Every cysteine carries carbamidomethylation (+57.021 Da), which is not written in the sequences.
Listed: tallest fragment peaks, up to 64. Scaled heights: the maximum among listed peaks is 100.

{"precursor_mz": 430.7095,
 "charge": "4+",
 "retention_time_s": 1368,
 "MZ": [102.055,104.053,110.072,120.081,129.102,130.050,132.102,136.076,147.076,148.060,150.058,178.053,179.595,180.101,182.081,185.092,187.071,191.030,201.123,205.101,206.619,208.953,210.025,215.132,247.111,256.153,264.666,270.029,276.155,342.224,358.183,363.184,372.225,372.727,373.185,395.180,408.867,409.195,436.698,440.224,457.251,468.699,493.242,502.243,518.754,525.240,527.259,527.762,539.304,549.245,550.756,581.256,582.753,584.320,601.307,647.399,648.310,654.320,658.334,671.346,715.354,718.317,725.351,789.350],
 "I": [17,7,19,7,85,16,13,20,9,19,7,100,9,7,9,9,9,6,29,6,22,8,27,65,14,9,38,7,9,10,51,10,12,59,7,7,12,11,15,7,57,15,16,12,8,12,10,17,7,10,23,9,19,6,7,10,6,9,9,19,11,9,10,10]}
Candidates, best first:
#1 SNRVVDLM[+15.9949]AHM[+15.9949]ASKE (prob. 99%)
Formula: C69H118N22O25S2
Precursor error: +0.5 ppm
Matched intensity: 34%
Cleavages seen: 11 of 14
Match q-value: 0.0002
Protein match: Glyceraldehyde-3-phosphate dehydrogenase (GAPDH, P04406)
Location: 321-335
Taxon: Homo sapiens
Measured neutral mass: 1718.809 Da
Order not fixed by the main ion series: S1-R3, M11-A12
Identified fragments: 102.055 immonium E, 104.053 immonium M, 110.072 immonium H, 130.050 y1-H2O, 148.060 y1, 179.595 b3^2+, 276.155 y2, 358.183 b3, 363.184 y3, 395.180 y7^2+, 436.698 y8-CH4SO^2+, 440.224 b4-NH3, 457.251 b4, 468.699 y8^2+, 493.242 b9-NH3^2+, 525.240 y9^2+, 550.756 y10-CH4SO^2+, 581.256 y5, 582.753 y10^2+, 654.320 b6-NH3, 671.346 b6, 718.317 y6, 789.350 y7

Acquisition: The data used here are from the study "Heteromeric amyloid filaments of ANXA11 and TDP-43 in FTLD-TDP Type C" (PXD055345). Organism(s): Homo sapiens. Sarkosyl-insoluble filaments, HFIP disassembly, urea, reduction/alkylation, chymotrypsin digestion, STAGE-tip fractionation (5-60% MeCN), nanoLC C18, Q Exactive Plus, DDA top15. Conditions of this sample: material: prefrontal cortex, sarkosyl-insoluble filament extract; clinical group: FTLD-TDP type C; extract: sarkosyl-insoluble, chymotrypsin digest; fraction: 1. Digestion protease: chymotrypsin. For these measurements the instrument was Q Exactive Plus and fragmentation was done by HCD.